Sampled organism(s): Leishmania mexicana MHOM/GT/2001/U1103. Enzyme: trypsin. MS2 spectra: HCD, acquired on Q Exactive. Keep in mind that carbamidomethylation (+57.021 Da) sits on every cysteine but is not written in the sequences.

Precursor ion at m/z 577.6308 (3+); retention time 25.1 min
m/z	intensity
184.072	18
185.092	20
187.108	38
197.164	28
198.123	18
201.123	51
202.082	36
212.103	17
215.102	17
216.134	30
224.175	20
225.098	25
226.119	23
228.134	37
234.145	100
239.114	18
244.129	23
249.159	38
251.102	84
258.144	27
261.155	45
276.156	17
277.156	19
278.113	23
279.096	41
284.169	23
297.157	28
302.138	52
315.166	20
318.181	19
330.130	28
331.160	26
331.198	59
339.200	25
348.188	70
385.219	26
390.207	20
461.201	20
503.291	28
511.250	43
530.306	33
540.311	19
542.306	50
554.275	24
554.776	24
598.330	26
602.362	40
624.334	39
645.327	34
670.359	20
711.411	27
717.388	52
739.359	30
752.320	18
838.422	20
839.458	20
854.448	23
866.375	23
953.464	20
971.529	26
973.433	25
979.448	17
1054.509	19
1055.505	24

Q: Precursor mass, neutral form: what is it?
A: It is 1729.871 Da, since (m/z − 1.00728) × 3 gives that value.

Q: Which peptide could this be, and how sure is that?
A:
#1 KLNPSHTDVDLYNSK - secure

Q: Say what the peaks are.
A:
* 234.145 = y_2
* 348.188 = y_3
* 511.250 = y_4
* 624.334 = y_5
* 739.359 = y_6
* 838.422 = y_7
* 953.464 = y_8
* 1054.509 = y_9
* 540.311 = b_5
* 554.275 = b_10^2
* 216.134 = y_2-H2O
* 331.160 = y_3-NH3
* 224.175 = b_2-H2O
* 339.200 = b_3-NH3
* 330.130 = DVD internal
* 554.776 = b_10^2 iso1
* 1055.505 = y_9 iso1

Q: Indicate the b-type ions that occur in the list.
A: b5 and b10.